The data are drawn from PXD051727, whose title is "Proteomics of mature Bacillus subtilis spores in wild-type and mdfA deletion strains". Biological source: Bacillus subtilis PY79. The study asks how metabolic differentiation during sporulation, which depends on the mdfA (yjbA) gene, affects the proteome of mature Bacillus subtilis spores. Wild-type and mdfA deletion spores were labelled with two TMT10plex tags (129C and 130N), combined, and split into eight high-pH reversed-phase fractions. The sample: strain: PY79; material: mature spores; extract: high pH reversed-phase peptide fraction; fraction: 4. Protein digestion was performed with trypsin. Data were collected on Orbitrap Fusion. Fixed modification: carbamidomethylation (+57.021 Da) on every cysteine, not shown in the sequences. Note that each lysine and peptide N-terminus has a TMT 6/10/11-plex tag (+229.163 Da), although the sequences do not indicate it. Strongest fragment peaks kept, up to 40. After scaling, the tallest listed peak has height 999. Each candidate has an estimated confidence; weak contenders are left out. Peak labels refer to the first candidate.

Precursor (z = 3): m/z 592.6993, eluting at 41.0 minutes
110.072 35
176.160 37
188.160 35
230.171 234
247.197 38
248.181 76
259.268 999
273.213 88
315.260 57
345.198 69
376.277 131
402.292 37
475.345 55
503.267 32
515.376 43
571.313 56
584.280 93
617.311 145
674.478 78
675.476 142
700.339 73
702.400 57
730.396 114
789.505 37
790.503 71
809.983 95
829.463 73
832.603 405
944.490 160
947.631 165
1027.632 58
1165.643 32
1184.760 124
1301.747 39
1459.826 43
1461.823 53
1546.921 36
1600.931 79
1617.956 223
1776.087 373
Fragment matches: 376.277 -> y1 | 475.345 -> y2 | 832.603 -> y3 | 947.631 -> y4 | 345.198 -> b1 | 503.267 -> b3 | 617.311 -> b4 | 730.396 -> b5 | 829.463 -> b6 | 944.490 -> b7 | 1301.747 -> b8 | 702.400 -> a5 | 1776.087 -> precursor | 230.171 -> cleaved tag
ID: DASNLVN(deam)KVK
ID confidence: 99%
Precursor mass error: -0.0 ppm
Share of listed intensity explained: 43%
Backbone bonds with an ion: 8 of 9
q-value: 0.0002
From protein: Alkyl hydroperoxide reductase C (ahpC, P80239)
Protein positions: 144-153
Neutral mass: 1775.076 Da
Residues the ladder does not order: A2-S3